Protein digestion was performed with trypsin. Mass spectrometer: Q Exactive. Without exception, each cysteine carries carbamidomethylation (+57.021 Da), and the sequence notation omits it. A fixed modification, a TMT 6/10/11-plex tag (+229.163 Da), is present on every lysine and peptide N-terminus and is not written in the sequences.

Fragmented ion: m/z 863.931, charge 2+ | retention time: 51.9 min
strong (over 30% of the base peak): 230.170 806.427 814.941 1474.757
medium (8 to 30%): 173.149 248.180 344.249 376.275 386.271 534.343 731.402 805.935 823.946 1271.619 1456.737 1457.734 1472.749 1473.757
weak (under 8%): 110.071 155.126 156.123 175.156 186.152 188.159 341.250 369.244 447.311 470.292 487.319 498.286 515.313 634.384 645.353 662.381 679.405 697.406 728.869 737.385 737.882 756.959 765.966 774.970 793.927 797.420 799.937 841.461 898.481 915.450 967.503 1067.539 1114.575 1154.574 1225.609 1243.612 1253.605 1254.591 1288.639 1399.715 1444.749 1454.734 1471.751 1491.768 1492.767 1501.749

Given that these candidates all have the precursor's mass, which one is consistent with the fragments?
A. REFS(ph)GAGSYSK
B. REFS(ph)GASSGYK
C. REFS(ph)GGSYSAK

Candidate C: REFS(ph)GGSYSAK.

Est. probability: 0.98
Peak identities: 230.170 [cleaved tag], 376.275 [y1], 386.271 [b1], 447.311 [y2], 487.319 [a2], 498.286 [b2-NH3], 515.313 [b2], 534.343 [y3], 634.384 [a3], 645.353 [b3-NH3], 662.381 [b3], 697.406 [y4], 731.402 [b4-H3PO4], 814.941 [precursor-H3PO4++], 841.461 [y6], 898.481 [y7], 967.503 [y8-H3PO4], 1114.575 [y9-H3PO4], 1243.612 [y10-H3PO4], 1253.605 [b10-H3PO4]